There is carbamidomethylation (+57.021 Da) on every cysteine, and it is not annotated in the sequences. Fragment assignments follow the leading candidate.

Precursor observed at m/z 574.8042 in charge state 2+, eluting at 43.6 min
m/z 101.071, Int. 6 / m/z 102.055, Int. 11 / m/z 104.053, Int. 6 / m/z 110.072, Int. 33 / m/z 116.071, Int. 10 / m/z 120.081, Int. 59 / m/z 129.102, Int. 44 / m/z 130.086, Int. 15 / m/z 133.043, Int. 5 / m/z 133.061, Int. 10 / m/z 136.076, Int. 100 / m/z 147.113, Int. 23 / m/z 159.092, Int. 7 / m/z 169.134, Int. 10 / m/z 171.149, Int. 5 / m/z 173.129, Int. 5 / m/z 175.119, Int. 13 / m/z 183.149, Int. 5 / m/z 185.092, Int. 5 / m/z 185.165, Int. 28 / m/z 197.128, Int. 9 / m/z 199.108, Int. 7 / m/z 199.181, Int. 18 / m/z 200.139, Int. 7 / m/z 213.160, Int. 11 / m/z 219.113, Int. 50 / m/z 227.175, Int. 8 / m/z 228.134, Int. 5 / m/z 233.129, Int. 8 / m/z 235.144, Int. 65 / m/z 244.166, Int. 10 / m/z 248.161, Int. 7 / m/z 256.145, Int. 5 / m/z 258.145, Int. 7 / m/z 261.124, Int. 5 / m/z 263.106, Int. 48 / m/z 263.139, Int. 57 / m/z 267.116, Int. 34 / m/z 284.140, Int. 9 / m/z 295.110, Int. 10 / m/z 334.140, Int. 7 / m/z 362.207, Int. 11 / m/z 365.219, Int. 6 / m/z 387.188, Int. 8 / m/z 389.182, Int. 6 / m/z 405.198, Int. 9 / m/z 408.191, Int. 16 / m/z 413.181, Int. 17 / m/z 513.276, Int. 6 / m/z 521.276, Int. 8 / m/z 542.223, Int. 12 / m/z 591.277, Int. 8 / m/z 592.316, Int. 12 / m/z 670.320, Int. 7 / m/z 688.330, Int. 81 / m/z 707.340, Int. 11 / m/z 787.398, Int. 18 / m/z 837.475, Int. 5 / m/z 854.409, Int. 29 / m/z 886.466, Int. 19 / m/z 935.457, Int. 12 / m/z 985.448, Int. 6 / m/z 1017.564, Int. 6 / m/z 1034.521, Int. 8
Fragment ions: y1 +K 147.113 | y3 +EE 405.198 | y4 +W 591.277 | y5 +P 688.330 | y6 +V 787.398 | y7 +V 886.466 | b2 +VY 263.139 | b3 +V 362.207 | y1-H2O 129.102 | y1-NH3 130.086 | y2-H2O 258.145 | y3-H2O 387.188 | y5-H2O 670.320 | a2 235.144 | internal-PWE 413.181 | internal-PWEE 542.223 | imm. E 102.055 | imm. Y 136.076 | imm. W 159.092
Peptide call: VYVVPWEEK - very high, 99%
Modified residues: none | Elemental formula: C56H81N11O15 | Calculated monoisotopic mass: 1147.5914 Da | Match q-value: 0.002 | Residues the ladder does not order: V1-Y2

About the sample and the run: Proteins were cut into peptides with trypsin. Mass spectrometer used: Q Exactive HF-X.